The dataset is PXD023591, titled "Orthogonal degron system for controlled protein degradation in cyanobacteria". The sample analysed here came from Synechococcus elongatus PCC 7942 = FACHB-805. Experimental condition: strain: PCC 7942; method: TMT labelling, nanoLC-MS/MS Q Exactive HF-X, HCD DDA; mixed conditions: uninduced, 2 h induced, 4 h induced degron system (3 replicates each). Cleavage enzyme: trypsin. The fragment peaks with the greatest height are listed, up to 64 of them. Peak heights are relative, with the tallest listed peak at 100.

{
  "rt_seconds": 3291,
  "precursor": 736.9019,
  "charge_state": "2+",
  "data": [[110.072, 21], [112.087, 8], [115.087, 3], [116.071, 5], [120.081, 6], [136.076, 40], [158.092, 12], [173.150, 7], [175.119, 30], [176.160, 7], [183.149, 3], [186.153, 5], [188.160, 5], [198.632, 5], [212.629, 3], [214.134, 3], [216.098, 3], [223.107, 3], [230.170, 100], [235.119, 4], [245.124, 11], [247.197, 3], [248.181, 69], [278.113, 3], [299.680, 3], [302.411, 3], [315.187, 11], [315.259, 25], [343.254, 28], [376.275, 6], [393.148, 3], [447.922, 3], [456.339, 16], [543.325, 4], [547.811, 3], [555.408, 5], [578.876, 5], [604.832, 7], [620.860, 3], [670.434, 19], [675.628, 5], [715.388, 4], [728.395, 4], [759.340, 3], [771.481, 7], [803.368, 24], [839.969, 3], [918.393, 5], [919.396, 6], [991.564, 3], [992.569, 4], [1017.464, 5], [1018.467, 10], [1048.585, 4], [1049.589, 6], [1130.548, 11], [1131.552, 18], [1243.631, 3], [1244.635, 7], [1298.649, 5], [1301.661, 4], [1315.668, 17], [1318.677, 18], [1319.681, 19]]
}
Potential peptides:
1. [+229.1629]-IIVDTYGGYSR (99%)
Mods: a TMT 6/10/11-plex tag on the N-terminus; Molecular formula: C64[13C]4H106N15[15N]O20; Monoisotopic mass: 1471.7874 Da; Precursor mass error: +1.3 ppm; Intensity explained: 52%; Precursor neutral mass: 1471.789 Da; Order not fixed by the main ion series: Y6-G7, Y9-S10
Peak labels: 230.170 = tag ion; 136.076 = immonium Y; 175.119 = y1; 343.254 = b1; 315.259 = a1; 803.368 = y7; 670.434 = b4; 456.339 = b2; 158.092 = y1-NH3; 245.124 = y2-NH3; 1130.548 = y10; 112.087 = immonium R-NH3; 771.481 = b5; 1017.464 = y9; 918.393 = y8; 555.408 = b3; 1048.585 = b8; 992.569 = b7 13C; 991.564 = b7; 278.113 = int. YGG